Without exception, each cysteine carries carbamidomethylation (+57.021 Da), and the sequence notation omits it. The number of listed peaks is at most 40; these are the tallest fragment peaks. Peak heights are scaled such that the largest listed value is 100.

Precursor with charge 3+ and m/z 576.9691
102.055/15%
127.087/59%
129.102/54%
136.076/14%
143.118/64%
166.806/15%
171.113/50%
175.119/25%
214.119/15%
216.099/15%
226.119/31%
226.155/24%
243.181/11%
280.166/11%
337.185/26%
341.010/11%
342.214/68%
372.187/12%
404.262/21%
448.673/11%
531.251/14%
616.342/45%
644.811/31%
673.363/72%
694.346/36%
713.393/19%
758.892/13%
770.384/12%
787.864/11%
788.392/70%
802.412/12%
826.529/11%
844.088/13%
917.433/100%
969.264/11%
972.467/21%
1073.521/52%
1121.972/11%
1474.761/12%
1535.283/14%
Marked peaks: {"175.119": "y1 +R", "404.262": "y3 +TK", "616.342": "y5 +PD", "673.363": "y6 +G", "337.185": "y6(2+)", "788.392": "y7 +D", "917.433": "y8 +E", "1073.521": "y10 +GV", "644.811": "y12(2+) +SQ", "694.346": "y13(2+) +V", "214.119": "b2 +(carb)-VA", "342.214": "b3 +K", "713.393": "b7", "770.384": "y7-18", "216.099": "internal SQ", "372.187": "internal VSQG", "102.055": "imm E"}
Putative peptide: (carb)-VAKVSQGVEDGPDTKR
ID confidence: confident, 99%
Modified residues: carbamylation on the N-terminus
Formula: C71H121N23O27
Theoretical neutral mass: 1727.8802 Da

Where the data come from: Organism: Homo sapiens. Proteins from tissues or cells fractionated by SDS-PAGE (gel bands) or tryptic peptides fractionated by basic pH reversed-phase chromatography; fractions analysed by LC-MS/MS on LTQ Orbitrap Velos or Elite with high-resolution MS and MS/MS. Protease: trypsin. The experiment used HCD for fragmentation.